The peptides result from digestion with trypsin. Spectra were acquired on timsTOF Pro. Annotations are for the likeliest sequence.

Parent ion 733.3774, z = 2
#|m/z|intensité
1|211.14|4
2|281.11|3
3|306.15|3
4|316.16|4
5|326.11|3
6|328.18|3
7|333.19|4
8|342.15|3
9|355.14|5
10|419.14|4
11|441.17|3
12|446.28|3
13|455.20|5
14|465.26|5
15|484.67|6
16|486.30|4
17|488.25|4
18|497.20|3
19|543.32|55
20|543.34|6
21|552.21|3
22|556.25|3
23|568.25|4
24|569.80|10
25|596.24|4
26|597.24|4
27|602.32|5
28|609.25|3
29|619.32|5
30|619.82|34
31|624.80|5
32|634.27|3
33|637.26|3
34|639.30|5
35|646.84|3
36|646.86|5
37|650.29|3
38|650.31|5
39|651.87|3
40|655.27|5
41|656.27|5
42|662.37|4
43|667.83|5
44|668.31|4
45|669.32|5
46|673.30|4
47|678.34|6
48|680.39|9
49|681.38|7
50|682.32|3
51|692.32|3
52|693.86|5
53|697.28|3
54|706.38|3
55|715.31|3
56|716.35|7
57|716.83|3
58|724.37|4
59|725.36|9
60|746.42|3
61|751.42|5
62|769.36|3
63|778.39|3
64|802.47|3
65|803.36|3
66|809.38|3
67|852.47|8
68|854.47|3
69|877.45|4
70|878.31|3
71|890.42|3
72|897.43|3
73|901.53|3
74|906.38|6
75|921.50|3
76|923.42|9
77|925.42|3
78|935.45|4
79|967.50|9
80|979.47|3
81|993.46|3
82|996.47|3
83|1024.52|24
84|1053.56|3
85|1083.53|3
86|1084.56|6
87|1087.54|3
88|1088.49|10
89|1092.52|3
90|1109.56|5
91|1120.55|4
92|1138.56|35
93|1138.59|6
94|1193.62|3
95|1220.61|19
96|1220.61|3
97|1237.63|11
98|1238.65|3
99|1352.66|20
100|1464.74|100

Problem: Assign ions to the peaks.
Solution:
333.19 → y2
543.32 → y4
680.39 → y5
751.42 → y6
852.47 → y7
967.50 → y8
1024.52 → y9
1138.56 → y10
1237.63 → y11
619.32 → y11^2
1352.66 → y12
328.18 → b3
923.42 → b9
316.16 → y2-NH3
1120.55 → y10-H2O
1220.61 → y11-NH3
667.83 → y12-H2O^2
668.31 → y12-NH3^2
906.38 → b9-NH3
724.37 → parent-H2O^2
306.15 → internal AHP

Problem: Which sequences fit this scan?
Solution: IDVNGDTAHPLWK (99%)

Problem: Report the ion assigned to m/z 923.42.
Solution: The ion b9 accounts for m/z 923.42: the first 9 residues (IDVNGDTAH), charge 1+.

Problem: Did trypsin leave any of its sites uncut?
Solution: There are none.

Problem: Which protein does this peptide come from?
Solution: Glutathione peroxidase (gpx4a, A0A8D0CNF0, Sander lucioperca), residues 122 to 134.